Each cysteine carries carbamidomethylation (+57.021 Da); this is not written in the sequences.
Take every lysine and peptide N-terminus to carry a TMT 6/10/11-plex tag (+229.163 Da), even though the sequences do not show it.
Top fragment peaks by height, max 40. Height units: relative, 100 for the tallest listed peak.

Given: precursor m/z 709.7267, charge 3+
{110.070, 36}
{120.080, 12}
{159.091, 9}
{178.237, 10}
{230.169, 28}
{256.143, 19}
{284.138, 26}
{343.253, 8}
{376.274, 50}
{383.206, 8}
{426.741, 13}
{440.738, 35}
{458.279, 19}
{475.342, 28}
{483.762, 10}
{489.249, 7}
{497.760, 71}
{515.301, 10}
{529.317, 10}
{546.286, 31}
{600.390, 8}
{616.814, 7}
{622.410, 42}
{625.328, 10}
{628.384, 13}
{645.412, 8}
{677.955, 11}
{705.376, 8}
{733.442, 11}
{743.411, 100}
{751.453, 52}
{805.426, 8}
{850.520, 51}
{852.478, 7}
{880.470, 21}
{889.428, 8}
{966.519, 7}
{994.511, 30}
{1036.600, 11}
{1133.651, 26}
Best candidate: LDGIDHNPWVEFVK
Certainty: confident, 99%
Next best: -
Calculated monoisotopic mass: 2126.1566 Da
Precursor mass error: +0.8 ppm
Matched intensity: 88%
Cleavages seen: 13 of 13
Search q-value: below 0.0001
Precursor neutral mass: 2126.158 Da
Order not shown by the fragments: none
Fragment ions: 743.411 (b5), 497.760 (b7++), 751.453 (y4), 850.520 (y5), 376.274 (y1), 622.410 (y3), 110.070 (immonium H), 440.738 (b6++), 546.286 (b8++), 994.511 (b7), 475.342 (y2), 230.169 (cleaved tag), 284.138 (int PW), 1133.651 (y7), 880.470 (b6), 458.279 (b2), 256.143 (int PW-CO), 628.384 (b4), 120.080 (immonium F), 733.442 (y4-H2O), 1036.600 (y6), 515.301 (b3), 159.091 (immonium W), 383.206 (int PWV), 600.390 (a4), 343.253 (b1), 852.478 (a6), 489.249 (b7-NH3++), 966.519 (a7)

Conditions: Taxonomy: Felis catus. Sample conditions: material: kidney cortex. Protein cleavage by trypsin. Source instrument: Orbitrap Fusion Lumos.